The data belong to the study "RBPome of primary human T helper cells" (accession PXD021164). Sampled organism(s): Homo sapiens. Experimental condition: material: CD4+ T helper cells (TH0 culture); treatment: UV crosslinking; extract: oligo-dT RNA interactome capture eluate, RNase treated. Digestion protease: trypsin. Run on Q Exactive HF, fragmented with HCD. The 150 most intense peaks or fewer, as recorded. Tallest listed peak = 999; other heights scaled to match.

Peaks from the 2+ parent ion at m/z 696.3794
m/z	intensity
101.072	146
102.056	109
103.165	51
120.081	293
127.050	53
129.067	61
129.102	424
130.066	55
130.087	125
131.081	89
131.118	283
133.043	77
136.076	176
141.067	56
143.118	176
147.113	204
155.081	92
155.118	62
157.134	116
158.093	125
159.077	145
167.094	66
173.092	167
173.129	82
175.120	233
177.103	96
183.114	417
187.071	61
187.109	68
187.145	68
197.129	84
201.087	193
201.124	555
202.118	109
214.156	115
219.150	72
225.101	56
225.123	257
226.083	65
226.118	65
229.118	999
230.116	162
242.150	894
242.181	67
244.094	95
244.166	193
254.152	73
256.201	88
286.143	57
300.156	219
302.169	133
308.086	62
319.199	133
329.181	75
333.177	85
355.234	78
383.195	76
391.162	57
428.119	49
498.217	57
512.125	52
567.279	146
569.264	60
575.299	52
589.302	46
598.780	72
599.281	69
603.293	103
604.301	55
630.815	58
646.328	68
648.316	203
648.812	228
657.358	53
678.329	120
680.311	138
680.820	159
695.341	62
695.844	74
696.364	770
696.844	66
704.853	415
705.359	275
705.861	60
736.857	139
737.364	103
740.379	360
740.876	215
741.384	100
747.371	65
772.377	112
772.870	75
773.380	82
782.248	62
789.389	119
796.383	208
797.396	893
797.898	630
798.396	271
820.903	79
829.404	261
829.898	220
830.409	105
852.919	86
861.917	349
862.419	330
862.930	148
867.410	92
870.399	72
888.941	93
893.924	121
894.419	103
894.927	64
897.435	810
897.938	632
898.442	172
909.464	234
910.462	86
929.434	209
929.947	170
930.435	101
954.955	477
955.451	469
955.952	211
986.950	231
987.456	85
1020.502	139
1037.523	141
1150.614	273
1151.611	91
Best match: IQIQLTQSFE(cam)K (prob. 90%)
Formula: C62H102N16O20 | Calculated monoisotopic mass: 1390.7456 Da | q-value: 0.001 | From protein: R3H domain-containing protein 1 (R3HDM1, Q15032) | Residues: 104-114 | Neutral mass: 1390.744 Da | Residues whose order the peaks leave open: I1-Q2, T6-Q7, S8-F9
Labelled peaks:
242.150,b2
129.102,y1-H2O
120.081,Imm-F
1150.614,y9
225.123,b2-NH3
909.464,y7
796.383,y6
147.113,y1
101.072,Imm-Q
567.279,y4
1037.523,y8
1020.502,y8-NH3
130.087,y1-NH3
214.156,a2
1151.611,y9 isotope
910.462,y7 isotope
333.177,y2
355.234,b3